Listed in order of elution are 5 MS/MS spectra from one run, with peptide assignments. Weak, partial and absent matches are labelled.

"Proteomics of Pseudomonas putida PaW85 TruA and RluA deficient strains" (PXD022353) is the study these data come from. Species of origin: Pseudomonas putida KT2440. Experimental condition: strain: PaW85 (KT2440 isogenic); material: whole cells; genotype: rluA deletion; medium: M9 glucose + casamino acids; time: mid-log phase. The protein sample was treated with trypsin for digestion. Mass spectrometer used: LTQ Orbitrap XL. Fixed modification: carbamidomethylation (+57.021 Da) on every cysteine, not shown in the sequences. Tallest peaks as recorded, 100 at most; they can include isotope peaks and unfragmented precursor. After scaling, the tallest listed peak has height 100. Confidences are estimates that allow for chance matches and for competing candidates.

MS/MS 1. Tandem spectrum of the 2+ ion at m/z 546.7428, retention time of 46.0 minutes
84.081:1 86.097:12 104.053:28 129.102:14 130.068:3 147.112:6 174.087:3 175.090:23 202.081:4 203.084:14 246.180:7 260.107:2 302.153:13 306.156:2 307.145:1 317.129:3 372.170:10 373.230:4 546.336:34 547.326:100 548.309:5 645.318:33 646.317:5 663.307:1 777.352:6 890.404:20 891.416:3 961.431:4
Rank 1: MAGGMPATDGGK [secure, 99%]
Fragment matches: y7 at 645.318; Imm-M at 104.053; a2 at 175.090; y10 at 890.404; y1-H2O at 129.102; b2 at 203.084; y1 at 147.112; y7 M+1 at 646.317; y11 at 961.431; b4 at 317.129; b3 at 260.107; Imm-K-NH3 at 84.081

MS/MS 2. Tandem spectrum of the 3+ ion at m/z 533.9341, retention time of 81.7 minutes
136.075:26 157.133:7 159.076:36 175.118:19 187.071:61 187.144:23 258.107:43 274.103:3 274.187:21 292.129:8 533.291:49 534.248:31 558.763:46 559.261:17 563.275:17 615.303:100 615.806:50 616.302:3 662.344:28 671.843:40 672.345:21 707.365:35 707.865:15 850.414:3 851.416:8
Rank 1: DAAILANCPDREVR [probable, 90%]
Fragment matches: y10++ at 615.303; b2 at 187.071; y10++ M+1 at 615.806; y9++ at 558.763; b3 at 258.107; y11++ at 671.843; a2 at 159.076; y12++ at 707.365; y11++ M+1 at 672.345; y2 at 274.187; y1 at 175.118; y9++ M+1 at 559.261; y12++ M+1 at 707.865; y10++ M+2 at 616.302

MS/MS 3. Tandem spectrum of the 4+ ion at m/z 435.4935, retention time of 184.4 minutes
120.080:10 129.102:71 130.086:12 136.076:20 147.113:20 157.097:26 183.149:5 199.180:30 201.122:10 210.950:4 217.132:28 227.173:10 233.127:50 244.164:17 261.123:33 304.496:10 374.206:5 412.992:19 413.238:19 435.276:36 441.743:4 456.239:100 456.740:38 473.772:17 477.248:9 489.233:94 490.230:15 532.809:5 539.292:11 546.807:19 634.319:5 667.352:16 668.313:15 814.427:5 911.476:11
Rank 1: ILPYLDIPFQHASPK [uncertain, 50%]; alternatively LLPYLDIPFQHASPK [uncertain, 50%]
Leucine and isoleucine cannot be told apart here.
Fragment matches (best match): y8++ at 456.239; PYLD internal at 489.233; y1-H2O at 129.102; PY-CO internal at 233.127; y8++ M+1 at 456.740; PY internal at 261.123; a2 at 199.180; y3-H2O++ at 157.097; y1 at 147.113; Imm-Y at 136.076; y2 at 244.164; y6 at 667.352; PFQHAS internal at 668.313; y1-NH3 at 130.086; y8 at 911.476; y5 at 539.292; Imm-F at 120.080; b2 at 227.173; y8+++ at 304.496; y7 at 814.427; LPY internal at 374.206

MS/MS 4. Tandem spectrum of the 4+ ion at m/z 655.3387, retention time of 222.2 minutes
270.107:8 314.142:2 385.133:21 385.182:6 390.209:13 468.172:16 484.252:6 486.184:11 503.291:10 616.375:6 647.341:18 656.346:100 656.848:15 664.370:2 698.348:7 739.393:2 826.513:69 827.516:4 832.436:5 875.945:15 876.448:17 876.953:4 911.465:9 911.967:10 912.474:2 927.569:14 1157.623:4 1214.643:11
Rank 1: NAQAVVDVASWQRPAVFDFLQEK [probable, 90%]
Fragment matches: y5-NH3 at 647.341; y14++ M+1 at 876.448; y14++ at 875.945; y15++ M+1 at 911.967; y15++ at 911.465; b7 at 698.348; b5 at 484.252; b4 at 385.182; y13++ at 832.436; y14++ M+2 at 876.953; y5 at 664.370; y15++ M+2 at 912.474; b3 at 314.142; y12++ at 739.393

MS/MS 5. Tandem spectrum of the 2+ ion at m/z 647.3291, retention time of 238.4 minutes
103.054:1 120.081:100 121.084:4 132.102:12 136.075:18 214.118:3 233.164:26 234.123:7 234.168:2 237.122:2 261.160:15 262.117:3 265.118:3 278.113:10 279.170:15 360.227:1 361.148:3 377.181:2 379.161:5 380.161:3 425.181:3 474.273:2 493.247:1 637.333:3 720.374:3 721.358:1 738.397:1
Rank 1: FIVNYTYNFL [secure, 99%]
Fragment matches: Imm-F at 120.081; a2 at 233.164; Imm-Y at 136.075; b2 at 261.160; y2 at 279.170; y1 at 132.102; NY internal at 278.113; NF-CO internal at 234.123; NYT internal at 379.161; Imm-F M+1 at 121.084; NF internal at 262.117; b5 at 637.333; NYT-H2O internal at 361.148; YNF internal at 425.181; VN internal at 214.118; YT internal at 265.118; b6-H2O at 720.374; NYT internal M+1 at 380.161; b4 at 474.273; YT-CO internal at 237.122; VNY internal at 377.181; a2 M+1 at 234.168; b6-NH3 at 721.358; b3 at 360.227